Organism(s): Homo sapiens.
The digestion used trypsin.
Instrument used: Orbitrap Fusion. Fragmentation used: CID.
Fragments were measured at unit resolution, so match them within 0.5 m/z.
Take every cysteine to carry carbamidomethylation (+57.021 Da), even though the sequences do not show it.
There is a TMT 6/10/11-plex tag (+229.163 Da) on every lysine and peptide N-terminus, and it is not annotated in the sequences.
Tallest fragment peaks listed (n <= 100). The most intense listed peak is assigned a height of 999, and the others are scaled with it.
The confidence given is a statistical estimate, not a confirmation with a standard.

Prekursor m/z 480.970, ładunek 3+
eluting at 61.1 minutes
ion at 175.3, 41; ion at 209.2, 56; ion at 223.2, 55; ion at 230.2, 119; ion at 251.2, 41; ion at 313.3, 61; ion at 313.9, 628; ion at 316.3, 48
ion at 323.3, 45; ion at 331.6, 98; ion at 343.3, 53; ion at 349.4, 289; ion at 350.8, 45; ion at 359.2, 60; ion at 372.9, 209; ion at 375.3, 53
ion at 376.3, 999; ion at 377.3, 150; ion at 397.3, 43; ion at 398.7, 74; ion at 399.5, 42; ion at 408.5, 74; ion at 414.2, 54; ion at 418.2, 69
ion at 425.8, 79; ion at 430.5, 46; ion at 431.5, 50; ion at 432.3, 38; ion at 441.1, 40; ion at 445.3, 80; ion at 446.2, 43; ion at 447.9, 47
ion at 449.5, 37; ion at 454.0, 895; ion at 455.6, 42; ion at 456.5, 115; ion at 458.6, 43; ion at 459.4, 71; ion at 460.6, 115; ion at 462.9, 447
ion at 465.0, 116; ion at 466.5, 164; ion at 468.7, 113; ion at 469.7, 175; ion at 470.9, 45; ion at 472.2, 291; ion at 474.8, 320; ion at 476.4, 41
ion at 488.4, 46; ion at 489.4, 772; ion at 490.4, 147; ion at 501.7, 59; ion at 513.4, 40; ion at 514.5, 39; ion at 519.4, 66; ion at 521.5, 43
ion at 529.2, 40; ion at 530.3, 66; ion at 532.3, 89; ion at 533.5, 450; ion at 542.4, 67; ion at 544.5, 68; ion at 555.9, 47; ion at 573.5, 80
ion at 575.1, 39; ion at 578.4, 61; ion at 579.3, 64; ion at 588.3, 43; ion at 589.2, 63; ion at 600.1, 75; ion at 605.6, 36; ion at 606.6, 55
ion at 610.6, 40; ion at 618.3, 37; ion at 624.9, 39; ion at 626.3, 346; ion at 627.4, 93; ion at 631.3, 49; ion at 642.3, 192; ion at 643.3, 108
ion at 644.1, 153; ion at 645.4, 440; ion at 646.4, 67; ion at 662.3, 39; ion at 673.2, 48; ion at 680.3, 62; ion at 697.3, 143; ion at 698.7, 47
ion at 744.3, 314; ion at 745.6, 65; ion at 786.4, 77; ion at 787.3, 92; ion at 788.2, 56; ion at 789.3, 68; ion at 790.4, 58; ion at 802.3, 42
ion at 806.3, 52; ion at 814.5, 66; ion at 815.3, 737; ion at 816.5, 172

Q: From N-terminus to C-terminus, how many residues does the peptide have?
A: Peptide length = 10 residues.

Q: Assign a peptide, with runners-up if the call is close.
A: TGGSLVAHIK
How sure: 0.99

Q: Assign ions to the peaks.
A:
y1	376.3
y2	489.4
y3	626.3
y4	697.3
y4 2+	349.4
b3	445.3
b4	532.3
b5	645.4
b6	744.3
b6 2+	372.9
b7	815.3
b9 2+	533.5
y2-NH3	472.2
y1 M+1	377.3
y2 M+1	490.4
y3 M+1	627.4
b5 M+1	646.4
b7 M+1	816.5

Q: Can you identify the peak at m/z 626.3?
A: The ion observed at m/z 626.3 is y3. It represents the last 3 residues (HIK), charge 1+.

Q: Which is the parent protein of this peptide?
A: PAN2-PAN3 deadenylation complex catalytic subunit PAN2 (PAN2, Q504Q3), residues 864 to 873.